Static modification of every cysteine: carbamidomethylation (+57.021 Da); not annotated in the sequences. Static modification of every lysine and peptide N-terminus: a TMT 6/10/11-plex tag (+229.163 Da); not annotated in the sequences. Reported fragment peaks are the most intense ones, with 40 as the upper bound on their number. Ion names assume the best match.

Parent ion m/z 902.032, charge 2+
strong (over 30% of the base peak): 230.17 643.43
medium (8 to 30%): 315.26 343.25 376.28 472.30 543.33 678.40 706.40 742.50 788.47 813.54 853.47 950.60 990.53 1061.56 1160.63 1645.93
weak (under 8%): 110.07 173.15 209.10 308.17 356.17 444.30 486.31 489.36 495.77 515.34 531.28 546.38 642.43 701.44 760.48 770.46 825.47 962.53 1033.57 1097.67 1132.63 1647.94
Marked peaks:
y1: 376.28
y2: 489.36
y3: 546.38
y4: 643.43
y5: 742.50
y6: 813.54
y7: 950.60
y8: 1097.67
b1: 343.25
b2: 472.30
b3: 543.33
b4: 706.40
b5: 853.47
b6: 990.53
b6^2: 495.77
b7: 1061.56
b7^2: 531.28
b8: 1160.63
a1: 315.26
a2: 444.30
a3: 515.34
a4: 678.40
a5: 825.47
a6: 962.53
a7: 1033.57
a8: 1132.63
int. HA: 209.10
int. HAV: 308.17
int. FHA: 356.17
imm(H): 110.07
whole tag: 230.17
Top candidate: LEAYFHAVPGLK (prob. 99%)
Modified residues: only the fixed ones | Explained intensity: 91% | Bonds covered: 11 of 11 | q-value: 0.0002 | Protein match: Pyruvate/2-oxoglutarate dehydrogenase complex dehydrogenase (E1) component (Synpcc7942_0143, Q31RZ4) | Protein's organism: Synechococcus elongatus | Observed mass: 1802.049 Da | Order not fixed by the main ion series: none

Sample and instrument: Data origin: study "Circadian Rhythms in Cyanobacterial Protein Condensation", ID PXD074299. The biological source of the sample is Synechococcus elongatus PCC 7942 = FACHB-805. The study asks how the circadian clock controls glycogen metabolism in the cyanobacterium Synechococcus elongatus PCC 7942, focusing on rhythmic condensation of glycogen synthase GlgA. Cells collected at dawn and dusk were separated into insoluble pellet and soluble supernatant fractions, and their proteomes were compared by TMT-labelled quantitative proteomics. Sample conditions: strain: PCC 7942; time: dusk; extract: insoluble pellet fraction. Digest: trypsin. Instrument: Orbitrap Fusion Lumos; fragmentation: HCD.